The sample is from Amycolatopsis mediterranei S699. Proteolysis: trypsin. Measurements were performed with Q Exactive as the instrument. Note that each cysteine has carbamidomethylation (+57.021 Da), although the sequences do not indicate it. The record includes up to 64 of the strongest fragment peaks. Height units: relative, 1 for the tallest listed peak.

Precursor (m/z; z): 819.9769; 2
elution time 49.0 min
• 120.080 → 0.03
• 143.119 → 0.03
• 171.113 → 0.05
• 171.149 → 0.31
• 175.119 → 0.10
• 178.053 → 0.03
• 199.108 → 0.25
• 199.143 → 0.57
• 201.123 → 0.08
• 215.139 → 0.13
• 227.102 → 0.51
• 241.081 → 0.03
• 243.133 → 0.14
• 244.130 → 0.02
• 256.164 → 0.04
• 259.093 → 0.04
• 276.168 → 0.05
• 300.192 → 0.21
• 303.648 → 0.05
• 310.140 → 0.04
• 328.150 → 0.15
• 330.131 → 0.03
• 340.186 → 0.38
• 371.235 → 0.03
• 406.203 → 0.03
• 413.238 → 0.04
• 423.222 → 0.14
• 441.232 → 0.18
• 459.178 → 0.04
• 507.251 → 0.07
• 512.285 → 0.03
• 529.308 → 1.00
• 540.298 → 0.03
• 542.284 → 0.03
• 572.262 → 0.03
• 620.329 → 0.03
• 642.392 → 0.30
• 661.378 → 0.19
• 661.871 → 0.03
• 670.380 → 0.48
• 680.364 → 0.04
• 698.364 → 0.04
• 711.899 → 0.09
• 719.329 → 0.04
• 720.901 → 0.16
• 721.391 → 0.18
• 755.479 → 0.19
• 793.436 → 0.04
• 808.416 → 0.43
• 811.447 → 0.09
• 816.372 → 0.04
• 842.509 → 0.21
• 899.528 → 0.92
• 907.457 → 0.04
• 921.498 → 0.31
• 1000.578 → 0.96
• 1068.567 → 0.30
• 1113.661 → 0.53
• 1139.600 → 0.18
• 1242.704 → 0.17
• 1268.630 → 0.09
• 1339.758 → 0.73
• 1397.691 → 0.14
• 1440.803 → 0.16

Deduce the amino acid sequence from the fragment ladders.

The precursor ion at m/z 819.9769 carries charge 2+, so its neutral mass is 1637.939 Da.

Starting from water plus a proton (19.018), the y series reads from the C-terminus:
y1 175.119: +156.101 = R
y2 276.168: +101.049 = T
y? 529.308: +253.140 = a mass that would fit P + R
y? 642.392: +113.084 = L/I
y? 755.479: +113.087 = L/I
y? 842.509: +87.030 = S
y? 899.528: +57.019 = G
y? 1000.578: +101.050 = T
y? 1113.661: +113.083 = L/I
y? 1242.704: +129.043 = E
y? 1339.758: +97.054 = P
y? 1440.803: +101.045 = T
Taking the last y ion from MH+ leaves 198.14 = maybe V + V

For the b series, read from the N-terminus and start from a proton (1.007):
b2 199.143: +198.136 = maybe V + V
b3 300.192: +101.049 = T

The steps fix {198.136}TPELTGSLL{253.140}TR, where a mass stands for residues that they leave open. I and L are not distinguished.

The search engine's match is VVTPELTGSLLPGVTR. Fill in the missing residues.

VV weighs 198.137, for the gap of 198.136.
PGV weighs 253.143, for the gap of 253.140.
The peptide's calculated mass is 1637.935 Da.

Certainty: 99%
Ions assigned: 175.119 y_1, 276.168 y_2, 529.308 y_5, 642.392 y_6, 755.479 y_7, 842.509 y_8, 899.528 y_9, 1000.578 y_10, 1113.661 y_11, 1242.704 y_12, 1339.758 y_13, 670.380 y_13++, 1440.803 y_14, 720.901 y_14++, 199.143 b_2, 300.192 b_3, 512.285 y_5-NH3, 661.378 y_13-H2O++, 661.871 y_13-NH3++, 711.899 y_14-H2O++, 171.149 a_2, 171.113 int TP-CO, 199.108 int TP, 201.123 int VT, 215.139 int LT, 227.102 int PE, 310.140 int TPE-H2O, 328.150 int TPE, 340.186 int PEL, 441.232 int TPEL
Looks chimeric with: IEEEAFLSTLTSGSR (2+), giving 243.133 b_2, 406.203 y_4, 507.251 y_5, 808.416 y_8, 921.498 y_9, 1068.567 y_10, 1139.600 y_11, 1397.691 y_13